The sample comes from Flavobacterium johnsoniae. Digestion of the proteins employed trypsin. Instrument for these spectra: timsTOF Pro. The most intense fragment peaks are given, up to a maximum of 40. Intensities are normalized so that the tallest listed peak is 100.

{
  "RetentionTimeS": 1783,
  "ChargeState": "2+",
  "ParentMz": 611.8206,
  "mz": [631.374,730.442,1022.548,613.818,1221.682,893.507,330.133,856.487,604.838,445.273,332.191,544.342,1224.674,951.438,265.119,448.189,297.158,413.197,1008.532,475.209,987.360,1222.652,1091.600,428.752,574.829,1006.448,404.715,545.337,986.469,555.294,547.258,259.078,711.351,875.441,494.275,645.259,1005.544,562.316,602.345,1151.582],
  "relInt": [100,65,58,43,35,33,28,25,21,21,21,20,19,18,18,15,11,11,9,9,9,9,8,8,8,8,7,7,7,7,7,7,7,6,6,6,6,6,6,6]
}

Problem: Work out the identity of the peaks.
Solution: [(332.191, "y3"), (445.273, "y4"), (544.342, "y5"), (631.374, "y6"), (730.442, "y7"), (893.507, "y8"), (1022.548, "y9"), (1151.582, "y10")]

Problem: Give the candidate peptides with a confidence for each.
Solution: AEEYVSVLGQK
Probability correct: 0.99

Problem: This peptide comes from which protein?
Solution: DUF541 domain-containing protein (SAMN05444388_11433, A0A1M6XYU0), residues 163 to 173.

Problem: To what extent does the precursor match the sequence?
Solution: Theory gives m/z 611.8193; the error is then +2.1 ppm.